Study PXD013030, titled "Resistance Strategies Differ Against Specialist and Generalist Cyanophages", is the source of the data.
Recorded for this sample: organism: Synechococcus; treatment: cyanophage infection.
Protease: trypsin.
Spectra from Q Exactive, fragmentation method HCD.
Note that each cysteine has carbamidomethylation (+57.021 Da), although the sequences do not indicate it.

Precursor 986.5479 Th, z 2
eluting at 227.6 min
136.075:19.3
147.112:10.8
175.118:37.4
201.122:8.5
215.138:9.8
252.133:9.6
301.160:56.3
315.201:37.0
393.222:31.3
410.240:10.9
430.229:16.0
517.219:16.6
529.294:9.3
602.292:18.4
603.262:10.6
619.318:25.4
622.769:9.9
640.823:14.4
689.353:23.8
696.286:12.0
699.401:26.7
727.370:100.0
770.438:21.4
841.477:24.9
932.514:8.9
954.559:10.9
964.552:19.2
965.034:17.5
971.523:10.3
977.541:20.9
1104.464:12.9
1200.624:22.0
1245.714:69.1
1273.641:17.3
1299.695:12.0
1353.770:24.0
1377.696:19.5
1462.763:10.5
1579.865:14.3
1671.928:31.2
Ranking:
#1 SGRPITDSLLTLVPEAFR - probable, 90%
PTMs: none
Molecular formula: C88H146N24O27
Monoisotopic mass: 1971.0789 Da
Precursor mass error: +1.2 ppm
Bond coverage: 6 of 17
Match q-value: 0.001
Observed mass: 1971.081 Da
Order not fixed by the main ion series: S1-R3, P4-D7, S8-L10, T11-V13, P14-E15, A16-F17
Peaks accounted for: 175.12 is y1 | 201.12 is internal SL | 215.14 is internal IT | 301.16 is b3 | 393.22 is y3 | 602.29 is y5-NH3 | 619.32 is y5 | 727.37 is b7 | 932.51 is y8 | 977.54 is parent-H2O++ | 1245.71 is y11 | 1353.77 is b13 | 1579.87 is b15 | 1671.93 is y15